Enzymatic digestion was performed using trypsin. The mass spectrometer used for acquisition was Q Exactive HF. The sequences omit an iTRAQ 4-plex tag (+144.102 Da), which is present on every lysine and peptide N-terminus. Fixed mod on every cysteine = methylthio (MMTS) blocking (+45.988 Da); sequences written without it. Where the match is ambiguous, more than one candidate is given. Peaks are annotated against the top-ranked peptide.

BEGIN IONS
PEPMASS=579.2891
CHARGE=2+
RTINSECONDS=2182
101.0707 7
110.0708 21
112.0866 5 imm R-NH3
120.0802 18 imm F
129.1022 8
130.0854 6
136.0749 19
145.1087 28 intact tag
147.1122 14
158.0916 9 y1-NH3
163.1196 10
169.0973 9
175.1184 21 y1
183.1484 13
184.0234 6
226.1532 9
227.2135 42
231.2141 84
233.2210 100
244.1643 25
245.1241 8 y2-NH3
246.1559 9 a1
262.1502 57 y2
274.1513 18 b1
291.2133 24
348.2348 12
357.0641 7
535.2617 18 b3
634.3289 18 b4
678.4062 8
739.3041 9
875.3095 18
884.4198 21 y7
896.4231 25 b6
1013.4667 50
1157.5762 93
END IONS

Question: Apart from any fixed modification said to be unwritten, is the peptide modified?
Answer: No.

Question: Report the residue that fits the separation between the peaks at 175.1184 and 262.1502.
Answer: The difference is 87.0318, which corresponds to serine (S), residue mass 87.0320.

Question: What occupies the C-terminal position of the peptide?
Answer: Arginine [R].

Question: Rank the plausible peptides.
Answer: EFNVFDSR - almost certain

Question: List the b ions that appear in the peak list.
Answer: b1, b3, b4 and b6.

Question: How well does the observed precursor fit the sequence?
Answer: The theoretical value, m/z 579.2890, yields a relative error of +0.2 ppm.

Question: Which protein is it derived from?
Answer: Phytoene synthase (TRITD_7Av1G001690, A0A9R0YYX5, Triticum turgidum), residues 346 to 353 (other genes whose proteins hold it: 4).